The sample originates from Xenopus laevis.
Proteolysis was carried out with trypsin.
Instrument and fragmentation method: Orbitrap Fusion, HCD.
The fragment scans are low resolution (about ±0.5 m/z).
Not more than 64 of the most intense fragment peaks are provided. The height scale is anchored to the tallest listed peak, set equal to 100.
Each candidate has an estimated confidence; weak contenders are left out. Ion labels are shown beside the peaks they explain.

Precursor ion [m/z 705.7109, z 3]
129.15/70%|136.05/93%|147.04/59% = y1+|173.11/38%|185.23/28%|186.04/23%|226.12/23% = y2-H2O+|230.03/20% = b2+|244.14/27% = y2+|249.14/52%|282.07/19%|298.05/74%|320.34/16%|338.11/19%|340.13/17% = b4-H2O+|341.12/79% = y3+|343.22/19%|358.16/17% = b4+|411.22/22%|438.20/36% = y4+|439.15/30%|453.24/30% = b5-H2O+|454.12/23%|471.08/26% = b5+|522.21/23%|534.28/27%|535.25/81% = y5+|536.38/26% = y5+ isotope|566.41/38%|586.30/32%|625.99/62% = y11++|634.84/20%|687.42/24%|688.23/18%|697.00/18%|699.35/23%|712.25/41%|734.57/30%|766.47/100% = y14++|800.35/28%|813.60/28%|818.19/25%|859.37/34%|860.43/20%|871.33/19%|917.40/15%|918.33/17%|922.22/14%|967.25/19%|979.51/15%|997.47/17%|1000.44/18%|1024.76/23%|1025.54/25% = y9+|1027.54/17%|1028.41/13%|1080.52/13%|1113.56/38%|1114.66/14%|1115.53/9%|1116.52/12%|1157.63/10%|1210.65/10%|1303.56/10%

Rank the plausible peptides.
QTGAILPPSPQM[Oxidation]EITPPPPK [99%]

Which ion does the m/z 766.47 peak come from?
mz=766.47; ion=y14++; description=the last 14 residues (PPSPQMEITPPPPK), charge 2+

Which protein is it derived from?
Dihydrolipoamide acetyltransferase component of pyruvate dehydrogenase complex (dbt.L, Q642P5), residues 213 to 232; number of other genes with the same peptide: 1.